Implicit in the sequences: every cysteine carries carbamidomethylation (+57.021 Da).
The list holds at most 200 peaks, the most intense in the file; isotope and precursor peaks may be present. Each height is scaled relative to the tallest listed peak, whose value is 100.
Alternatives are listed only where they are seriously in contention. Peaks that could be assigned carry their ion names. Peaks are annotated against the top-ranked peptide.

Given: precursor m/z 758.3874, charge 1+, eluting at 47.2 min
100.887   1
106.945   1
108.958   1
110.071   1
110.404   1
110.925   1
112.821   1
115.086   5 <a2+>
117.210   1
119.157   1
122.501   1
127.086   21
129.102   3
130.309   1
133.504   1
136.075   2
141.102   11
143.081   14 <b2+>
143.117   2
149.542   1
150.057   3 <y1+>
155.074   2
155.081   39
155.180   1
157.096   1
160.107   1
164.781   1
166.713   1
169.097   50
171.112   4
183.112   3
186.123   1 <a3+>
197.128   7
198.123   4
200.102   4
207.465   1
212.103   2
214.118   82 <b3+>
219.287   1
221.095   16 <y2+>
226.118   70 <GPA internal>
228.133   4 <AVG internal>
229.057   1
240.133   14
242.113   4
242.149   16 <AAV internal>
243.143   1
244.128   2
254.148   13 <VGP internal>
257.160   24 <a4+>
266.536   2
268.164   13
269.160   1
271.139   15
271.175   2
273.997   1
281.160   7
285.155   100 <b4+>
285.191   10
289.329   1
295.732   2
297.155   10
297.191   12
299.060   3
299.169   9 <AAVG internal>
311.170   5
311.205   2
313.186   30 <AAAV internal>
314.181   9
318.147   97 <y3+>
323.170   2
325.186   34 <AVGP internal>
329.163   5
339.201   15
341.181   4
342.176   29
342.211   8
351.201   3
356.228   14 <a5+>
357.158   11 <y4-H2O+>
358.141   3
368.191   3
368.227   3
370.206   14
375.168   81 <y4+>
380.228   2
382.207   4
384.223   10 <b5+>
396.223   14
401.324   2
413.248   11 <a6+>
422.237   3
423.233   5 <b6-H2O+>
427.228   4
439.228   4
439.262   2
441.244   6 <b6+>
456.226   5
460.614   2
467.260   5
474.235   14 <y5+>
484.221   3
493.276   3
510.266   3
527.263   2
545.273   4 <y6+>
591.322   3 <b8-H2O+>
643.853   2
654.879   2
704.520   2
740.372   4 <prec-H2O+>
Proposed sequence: AAAAVGPAM
Reliability: 99%
Modifications: none | Elemental formula: C32H55N9O10S | Matched intensity: 60% | Bond coverage: 7 of 8 | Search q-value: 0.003 | Protein: Activating signal cointegrator 1 complex subunit 2 (ASCC2, Q9H1I8) | Residues the ladder does not order: none

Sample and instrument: The peptides were measured without protease digestion. The measurements were made on Orbitrap Fusion Lumos.